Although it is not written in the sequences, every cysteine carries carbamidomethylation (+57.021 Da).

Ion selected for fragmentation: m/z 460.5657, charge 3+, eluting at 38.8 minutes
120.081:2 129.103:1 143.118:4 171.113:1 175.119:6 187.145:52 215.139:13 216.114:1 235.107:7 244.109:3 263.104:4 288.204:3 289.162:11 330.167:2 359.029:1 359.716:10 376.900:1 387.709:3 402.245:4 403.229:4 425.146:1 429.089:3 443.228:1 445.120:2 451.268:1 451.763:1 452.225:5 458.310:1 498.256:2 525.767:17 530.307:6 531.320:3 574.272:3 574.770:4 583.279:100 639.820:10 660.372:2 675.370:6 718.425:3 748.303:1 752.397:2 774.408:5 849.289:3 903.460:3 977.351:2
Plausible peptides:
  TLDFENEKLDR - 0.99
Mods: none
Monoisotopic mass: 1378.6729 Da
Precursor mass error: +1.7 ppm
Species: Homo sapiens
Residues the ladder does not order: L9-D10
Fragment matches:
120.081 2 imm(F)
129.103 1 n/a
143.118 4 n/a
171.113 1 n/a
175.119 6 y1
187.145 52 a2
215.139 13 b2
216.114 1 n/a
235.107 7 int. DF-CO
244.109 3 n/a
263.104 4 int. DF
288.204 3 n/a
289.162 11 n/a
330.167 2 b3
359.029 1 n/a
359.716 10 n/a
376.900 1 n/a
387.709 3 y6++
402.245 4 n/a
403.229 4 y3
425.146 1 n/a
429.089 3 n/a
443.228 1 y7-H2O++
445.120 2 n/a
451.268 1 n/a
451.763 1 n/a
452.225 5 y7++
458.310 1 n/a
498.256 2 n/a
525.767 17 y8++
530.307 6 n/a
531.320 3 y4
574.272 3 y9-H2O++
574.770 4 y9-NH3++
583.279 100 y9++
639.820 10 y10++
660.372 2 y5
675.370 6 n/a
718.425 3 n/a
748.303 1 n/a
752.397 2 n/a
774.408 5 y6
849.289 3 n/a
903.460 3 y7
977.351 2 n/a

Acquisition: The sample was prepared from Homo sapiens. These are HCD spectra.